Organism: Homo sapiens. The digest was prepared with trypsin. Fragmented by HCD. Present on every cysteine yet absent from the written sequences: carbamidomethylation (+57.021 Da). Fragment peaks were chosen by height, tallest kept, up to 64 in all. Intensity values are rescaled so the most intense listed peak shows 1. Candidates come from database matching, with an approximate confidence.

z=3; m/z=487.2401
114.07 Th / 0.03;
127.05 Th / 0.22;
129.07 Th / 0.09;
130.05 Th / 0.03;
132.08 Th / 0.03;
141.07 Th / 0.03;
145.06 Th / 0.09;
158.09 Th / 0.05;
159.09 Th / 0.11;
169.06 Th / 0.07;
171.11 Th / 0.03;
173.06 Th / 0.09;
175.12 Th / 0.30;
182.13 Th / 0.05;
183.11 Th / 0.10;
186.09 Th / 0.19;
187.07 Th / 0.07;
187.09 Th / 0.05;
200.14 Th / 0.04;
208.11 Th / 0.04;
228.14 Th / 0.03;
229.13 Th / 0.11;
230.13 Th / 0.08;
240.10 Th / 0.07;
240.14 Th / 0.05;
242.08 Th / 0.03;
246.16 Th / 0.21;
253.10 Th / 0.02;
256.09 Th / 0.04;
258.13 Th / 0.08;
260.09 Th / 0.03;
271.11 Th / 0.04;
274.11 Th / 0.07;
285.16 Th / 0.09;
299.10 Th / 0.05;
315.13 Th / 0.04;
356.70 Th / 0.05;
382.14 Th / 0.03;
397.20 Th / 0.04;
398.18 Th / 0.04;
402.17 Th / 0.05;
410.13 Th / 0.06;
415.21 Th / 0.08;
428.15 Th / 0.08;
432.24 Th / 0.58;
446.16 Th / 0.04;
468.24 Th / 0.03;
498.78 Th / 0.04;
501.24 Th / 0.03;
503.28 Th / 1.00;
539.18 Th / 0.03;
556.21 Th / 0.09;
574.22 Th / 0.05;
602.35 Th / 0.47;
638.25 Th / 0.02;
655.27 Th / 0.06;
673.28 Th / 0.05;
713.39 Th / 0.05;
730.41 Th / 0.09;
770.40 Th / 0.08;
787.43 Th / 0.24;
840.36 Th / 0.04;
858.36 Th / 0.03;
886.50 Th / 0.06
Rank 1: GDSGEQVGQVAWAR (confidence 99%)
Molecular formula: C61H94N20O22
Calculated monoisotopic mass: 1458.6852 Da
Source protein: Nectin-4 (NECTIN4, Q96NY8)
Residues: 56-69
Taxon: Homo sapiens
Observed mass: 1458.698 Da
Order taken from the database: G4-E5
Annotated peaks: y1 (175.12) | y2 (246.16) | y3 (432.24) | y4 (503.28) | y5 (602.35) | y6 (730.41) | y7 (787.43) | y8 (886.50) | y13^3 (468.24) | b2 (173.06) | b3 (260.09) | b5 (446.16) | b6 (574.22) | b7 (673.28) | b9 (858.36) | y1-17 (158.09) | y2-17 (229.13) | y3-17 (415.21) | y3-17^2 (208.11) | y7-17 (770.40) | b3-18 (242.08) | b4-18 (299.10) | b5-18 (428.15) | b6-18 (556.21) | b7-18 (655.27) | b9-18 (840.36) | a2 (145.06) | int(GE-18) (169.06) | int(VA) (171.11) | int(GQ) (186.09) | int(GE) (187.07) | int(QV-28) (200.14) | int(QV) (228.14) | int(SGE-18) (256.09) | int(SGE) (274.11) | int(QVG) (285.16) | int(GEQ) (315.13) | int(SGEQ) (402.17) | immonium W (159.09)